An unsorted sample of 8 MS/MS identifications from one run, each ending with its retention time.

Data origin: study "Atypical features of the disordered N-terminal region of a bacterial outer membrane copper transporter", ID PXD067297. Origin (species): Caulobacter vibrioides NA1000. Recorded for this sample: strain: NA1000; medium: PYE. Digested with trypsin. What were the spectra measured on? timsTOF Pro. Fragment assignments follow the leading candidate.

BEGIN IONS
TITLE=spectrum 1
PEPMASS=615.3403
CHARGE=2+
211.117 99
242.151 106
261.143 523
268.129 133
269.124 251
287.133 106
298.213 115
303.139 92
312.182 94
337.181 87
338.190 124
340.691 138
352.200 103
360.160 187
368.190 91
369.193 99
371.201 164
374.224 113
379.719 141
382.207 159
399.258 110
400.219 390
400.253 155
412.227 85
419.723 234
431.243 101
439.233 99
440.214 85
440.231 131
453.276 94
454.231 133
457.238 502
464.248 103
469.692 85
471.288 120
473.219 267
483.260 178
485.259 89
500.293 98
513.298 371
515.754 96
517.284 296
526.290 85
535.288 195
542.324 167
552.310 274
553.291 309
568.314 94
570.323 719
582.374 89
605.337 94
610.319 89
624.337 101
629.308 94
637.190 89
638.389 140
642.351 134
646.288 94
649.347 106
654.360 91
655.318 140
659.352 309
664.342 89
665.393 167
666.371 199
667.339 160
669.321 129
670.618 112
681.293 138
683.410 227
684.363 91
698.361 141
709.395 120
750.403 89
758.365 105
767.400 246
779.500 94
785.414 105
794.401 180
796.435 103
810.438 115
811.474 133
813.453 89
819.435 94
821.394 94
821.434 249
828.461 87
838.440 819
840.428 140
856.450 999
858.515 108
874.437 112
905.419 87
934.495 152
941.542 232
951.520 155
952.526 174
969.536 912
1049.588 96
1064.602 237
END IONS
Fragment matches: 261.143 [y2 +IE]; 374.224 [y3 +I]; 287.133 [b3 +ASQ]; 400.219 [b4 +L]; 457.238 [b5 +G]; 570.323 [b6 +L]; 684.363 [b7 +N]; 785.414 [b8 +T]; 856.450 [b9 +A]; 969.536 [b10 +I]; 642.351 [y6-H2O]; 269.124 [b3-H2O]; 382.207 [b4-H2O]; 439.233 [b5-H2O]; 440.214 [b5-NH3]; 552.310 [b6-H2O]; 553.291 [b6-NH3]; 667.339 [b7-NH3]; 767.400 [b8-H2O]; 838.440 [b9-H2O]; 951.520 [b10-H2O]; 1064.602 [b11-H2O]; 542.324 [a6]; 941.542 [a10]; 242.151 [int. QL]; 298.213 [int. AII]; 399.258 [int. TAII]; 952.526 [b10-H2O iso1]
Ranked matches:
* ASQLGLNTAIIE: 99%
RT (min): 43.0

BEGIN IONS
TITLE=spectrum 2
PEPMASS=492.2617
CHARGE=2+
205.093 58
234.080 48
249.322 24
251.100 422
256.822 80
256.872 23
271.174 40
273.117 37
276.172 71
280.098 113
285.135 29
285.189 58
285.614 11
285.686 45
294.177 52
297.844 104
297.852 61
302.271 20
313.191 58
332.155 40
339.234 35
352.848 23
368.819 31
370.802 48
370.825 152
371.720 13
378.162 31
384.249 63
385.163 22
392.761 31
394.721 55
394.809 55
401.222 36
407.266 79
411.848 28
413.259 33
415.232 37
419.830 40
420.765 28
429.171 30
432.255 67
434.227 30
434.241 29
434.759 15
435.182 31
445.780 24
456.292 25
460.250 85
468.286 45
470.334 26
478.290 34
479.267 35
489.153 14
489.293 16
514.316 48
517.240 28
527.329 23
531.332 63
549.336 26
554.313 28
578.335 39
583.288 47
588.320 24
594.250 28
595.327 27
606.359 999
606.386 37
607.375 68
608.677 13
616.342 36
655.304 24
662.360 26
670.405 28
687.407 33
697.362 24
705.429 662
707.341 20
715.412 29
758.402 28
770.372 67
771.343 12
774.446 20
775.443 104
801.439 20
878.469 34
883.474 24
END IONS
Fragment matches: 294.177 [y2 +FK]; 407.266 [y3 +L]; 478.290 [y4 +A]; 549.336 [y5 +A]; 606.359 [y6 +G]; 705.429 [y7 +V]; 378.162 [b3 +DYV]; 435.182 [b4 +G]; 251.100 [a2]
Ranked matches:
* DYVGAALFK: 95%
RT (min): 37.2

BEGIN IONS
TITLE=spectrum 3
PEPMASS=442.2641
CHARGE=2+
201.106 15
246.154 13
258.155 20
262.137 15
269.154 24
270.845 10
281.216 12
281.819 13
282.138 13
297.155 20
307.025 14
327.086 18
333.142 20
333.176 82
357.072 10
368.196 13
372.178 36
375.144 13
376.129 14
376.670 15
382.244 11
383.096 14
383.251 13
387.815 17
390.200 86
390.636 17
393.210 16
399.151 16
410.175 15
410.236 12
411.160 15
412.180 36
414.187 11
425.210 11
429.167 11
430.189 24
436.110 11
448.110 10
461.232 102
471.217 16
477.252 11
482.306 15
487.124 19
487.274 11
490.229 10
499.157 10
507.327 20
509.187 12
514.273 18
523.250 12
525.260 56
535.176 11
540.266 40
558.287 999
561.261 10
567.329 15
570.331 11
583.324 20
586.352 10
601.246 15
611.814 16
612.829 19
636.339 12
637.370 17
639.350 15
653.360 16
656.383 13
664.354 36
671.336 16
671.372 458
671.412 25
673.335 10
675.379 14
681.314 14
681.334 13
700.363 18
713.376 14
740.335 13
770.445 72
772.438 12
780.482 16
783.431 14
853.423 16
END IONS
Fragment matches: 262.137 [y2 +DK]; 333.176 [y3 +A]; 390.200 [y4 +G]; 461.232 [y5 +A]; 558.287 [y6 +P]; 671.372 [y7 +I]; 770.445 [y8 +V]; 653.360 [y7-H2O]; 297.155 [int. PAGA]; 412.180 [int. PAGAD]
Ranked matches:
* IVIPAGADK: 99%
RT (min): 24.0

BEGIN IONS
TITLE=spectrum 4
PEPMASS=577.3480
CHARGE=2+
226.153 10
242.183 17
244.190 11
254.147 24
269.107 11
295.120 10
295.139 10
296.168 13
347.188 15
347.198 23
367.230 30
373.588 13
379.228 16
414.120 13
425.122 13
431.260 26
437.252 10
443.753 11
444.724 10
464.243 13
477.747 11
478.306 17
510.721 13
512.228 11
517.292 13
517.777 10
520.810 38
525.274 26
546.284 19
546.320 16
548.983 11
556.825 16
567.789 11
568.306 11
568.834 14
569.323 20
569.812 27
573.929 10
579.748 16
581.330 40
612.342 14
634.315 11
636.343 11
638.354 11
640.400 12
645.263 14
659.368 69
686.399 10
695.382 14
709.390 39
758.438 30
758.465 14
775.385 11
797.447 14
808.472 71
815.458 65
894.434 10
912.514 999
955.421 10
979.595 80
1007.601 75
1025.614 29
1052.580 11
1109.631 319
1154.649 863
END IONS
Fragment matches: 431.260 [y4]; 546.284 [y5 +D]; 659.368 [y6 +L]; 758.438 [y7 +V]; 815.458 [y8 +G]; 912.514 [y9 +P]; 520.810 [y10++ +K]; 242.183 [b2 +LK]; 1007.601 [b10]; 797.447 [y8-H2O]; 379.228 [b4-NH3]; 478.306 [b5-NH3]; 979.595 [a10]; 568.834 [p-NH3++]; 226.153 [int. KP]; 254.147 [int. PGV]; 367.230 [int. PGVL]; 581.330 [int. PGVLDV]
Ranked matches:
* LKPGVLDVQGK: 99%
RT (min): 23.9

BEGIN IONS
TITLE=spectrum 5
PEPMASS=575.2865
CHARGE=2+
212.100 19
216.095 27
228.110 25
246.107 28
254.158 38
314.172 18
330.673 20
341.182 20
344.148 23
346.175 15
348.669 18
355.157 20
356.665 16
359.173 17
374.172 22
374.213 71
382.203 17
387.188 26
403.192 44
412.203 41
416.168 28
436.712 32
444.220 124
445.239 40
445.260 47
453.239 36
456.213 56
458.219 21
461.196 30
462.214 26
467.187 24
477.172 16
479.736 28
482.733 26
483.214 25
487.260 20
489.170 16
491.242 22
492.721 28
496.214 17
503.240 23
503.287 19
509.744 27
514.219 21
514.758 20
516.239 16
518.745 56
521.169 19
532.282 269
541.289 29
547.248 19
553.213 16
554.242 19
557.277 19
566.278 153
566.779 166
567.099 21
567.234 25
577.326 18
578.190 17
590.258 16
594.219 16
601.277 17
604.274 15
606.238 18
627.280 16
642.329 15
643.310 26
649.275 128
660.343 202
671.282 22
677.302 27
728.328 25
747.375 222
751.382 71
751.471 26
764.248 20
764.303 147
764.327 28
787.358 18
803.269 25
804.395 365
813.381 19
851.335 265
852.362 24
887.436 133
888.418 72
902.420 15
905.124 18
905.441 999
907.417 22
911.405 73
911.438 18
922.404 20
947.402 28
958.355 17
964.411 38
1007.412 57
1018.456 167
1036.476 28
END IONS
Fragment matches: 374.213 [y3 +AQR]; 532.282 [y5 +SA]; 660.343 [y6 +Q]; 330.673 [y6++]; 747.375 [y7 +S]; 804.395 [y8 +G]; 905.441 [y9 +T]; 1036.476 [y10 +M]; 518.745 [y10++]; 346.175 [b3 +LMT]; 642.329 [y6-H2O]; 643.310 [y6-NH3]; 787.358 [y8-NH3]; 887.436 [y9-H2O]; 888.418 [y9-NH3]; 444.220 [y9-H2O++]; 1018.456 [y10-H2O]; 509.744 [y10-H2O++]; 566.278 [p-H2O++]; 566.779 [p-NH3++]; 246.107 [int. TGS]
Ranked matches:
* LMTGSQSAAQR: 99%
RT (min): 15.3

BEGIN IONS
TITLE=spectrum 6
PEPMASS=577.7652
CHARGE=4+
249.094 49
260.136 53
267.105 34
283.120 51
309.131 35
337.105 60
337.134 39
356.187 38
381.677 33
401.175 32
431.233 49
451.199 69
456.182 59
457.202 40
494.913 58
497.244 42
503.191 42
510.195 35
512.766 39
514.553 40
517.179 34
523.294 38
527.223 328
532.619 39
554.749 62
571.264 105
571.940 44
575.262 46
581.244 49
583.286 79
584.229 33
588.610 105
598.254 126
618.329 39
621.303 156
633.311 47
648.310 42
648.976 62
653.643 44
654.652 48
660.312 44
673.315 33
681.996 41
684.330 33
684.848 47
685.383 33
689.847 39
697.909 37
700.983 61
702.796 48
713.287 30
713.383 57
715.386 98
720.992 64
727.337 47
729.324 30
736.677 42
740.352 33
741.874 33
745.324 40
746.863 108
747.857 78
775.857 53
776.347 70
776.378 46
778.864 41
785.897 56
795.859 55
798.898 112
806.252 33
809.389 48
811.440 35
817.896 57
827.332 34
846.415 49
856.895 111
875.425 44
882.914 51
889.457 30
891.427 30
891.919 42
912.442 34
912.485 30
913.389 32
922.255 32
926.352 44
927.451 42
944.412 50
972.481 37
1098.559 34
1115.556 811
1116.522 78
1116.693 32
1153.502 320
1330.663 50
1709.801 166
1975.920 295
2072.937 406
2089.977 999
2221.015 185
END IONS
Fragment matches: 456.182 [y4]; 527.223 [y5 +A]; 598.254 [y6 +A]; 713.287 [y7 +D]; 827.332 [y8 +N]; 451.199 [y13+++]; 621.303 [y18+++]; 1975.920 [y19 +N]; 2089.977 [y20 +N]; 2221.015 [y21 +M]; 891.427 [b17++]; 720.992 [b21+++]; 267.105 [y2-H2O]; 510.195 [y5-NH3]; 2072.937 [y20-NH3]; 882.914 [b17-NH3++]; 309.131 [int. NGH]
Ranked matches:
* SMNNVGRPTRPEAANDAANGHE: 99%
RT (min): 16.3

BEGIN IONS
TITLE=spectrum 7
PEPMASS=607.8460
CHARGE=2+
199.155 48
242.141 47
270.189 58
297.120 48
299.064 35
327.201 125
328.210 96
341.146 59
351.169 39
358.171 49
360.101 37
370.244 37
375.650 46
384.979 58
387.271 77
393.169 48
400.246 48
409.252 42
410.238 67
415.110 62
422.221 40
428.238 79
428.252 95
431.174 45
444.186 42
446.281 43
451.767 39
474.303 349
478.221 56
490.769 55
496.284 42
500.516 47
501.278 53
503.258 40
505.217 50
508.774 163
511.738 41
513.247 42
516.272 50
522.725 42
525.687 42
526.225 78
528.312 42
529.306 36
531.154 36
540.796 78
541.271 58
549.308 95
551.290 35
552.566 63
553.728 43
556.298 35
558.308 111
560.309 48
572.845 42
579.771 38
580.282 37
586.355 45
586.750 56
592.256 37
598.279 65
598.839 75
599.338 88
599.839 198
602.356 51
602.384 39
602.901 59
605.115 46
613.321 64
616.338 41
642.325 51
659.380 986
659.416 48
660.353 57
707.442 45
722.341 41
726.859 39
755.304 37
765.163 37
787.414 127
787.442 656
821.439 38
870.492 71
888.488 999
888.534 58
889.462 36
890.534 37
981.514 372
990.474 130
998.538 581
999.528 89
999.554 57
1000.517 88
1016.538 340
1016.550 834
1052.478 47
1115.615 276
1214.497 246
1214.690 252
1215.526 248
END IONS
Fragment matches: 387.271 [y3 +LVR]; 474.303 [y4 +S]; 602.356 [y5 +Q]; 659.380 [y6 +G]; 787.442 [y7 +Q]; 888.488 [y8 +T]; 1016.550 [y9 +Q]; 508.774 [y9++]; 1115.615 [y10 +V]; 558.308 [y10++]; 327.201 [b3 +VVQ]; 428.252 [b4 +T]; 556.298 [b5 +Q]; 613.321 [b6 +G]; 370.244 [y3-NH3]; 870.492 [y8-H2O]; 998.538 [y9-H2O]; 999.528 [y9-NH3]; 549.308 [y10-H2O++]; 410.238 [b4-H2O]; 528.312 [a5]; 598.839 [p-H2O++]; 599.338 [p-NH3++]; 358.171 [int. QTQ]
Ranked matches:
* VVQTQGQSLVR: 99%
RT (min): 20.6

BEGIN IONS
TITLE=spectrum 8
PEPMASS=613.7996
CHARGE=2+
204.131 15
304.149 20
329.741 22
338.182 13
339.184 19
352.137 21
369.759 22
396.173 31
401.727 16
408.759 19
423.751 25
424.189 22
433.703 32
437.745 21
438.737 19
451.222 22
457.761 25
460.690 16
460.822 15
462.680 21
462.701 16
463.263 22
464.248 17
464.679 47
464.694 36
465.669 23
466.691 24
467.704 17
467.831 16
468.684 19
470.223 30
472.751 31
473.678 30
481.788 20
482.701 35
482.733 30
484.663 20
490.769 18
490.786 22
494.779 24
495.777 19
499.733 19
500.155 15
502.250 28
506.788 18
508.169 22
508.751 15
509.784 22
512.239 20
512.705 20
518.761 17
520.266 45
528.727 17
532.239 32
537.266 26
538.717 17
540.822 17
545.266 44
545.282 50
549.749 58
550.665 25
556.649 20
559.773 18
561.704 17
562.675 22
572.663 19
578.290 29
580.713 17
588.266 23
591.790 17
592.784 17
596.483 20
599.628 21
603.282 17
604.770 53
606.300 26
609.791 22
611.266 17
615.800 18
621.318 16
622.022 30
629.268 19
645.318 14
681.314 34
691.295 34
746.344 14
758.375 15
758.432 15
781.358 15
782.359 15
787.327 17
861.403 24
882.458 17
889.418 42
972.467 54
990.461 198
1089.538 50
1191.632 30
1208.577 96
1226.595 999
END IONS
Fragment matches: 204.131 [y2 +GK]; 520.266 [y6]; 621.318 [y7 +T]; 758.375 [y8 +H]; 889.418 [y9 +M]; 990.461 [y10 +T]; 1089.538 [y11 +V]; 545.266 [y11++]; 338.182 [b3 +HVT]; 512.239 [b10++]; 972.467 [y10-H2O]; 588.266 [b5-H2O]; 746.344 [b7-H2O]; 1226.595 [p]
Ranked matches:
* HVTMHTGTASGK: 99%
RT (min): 11.8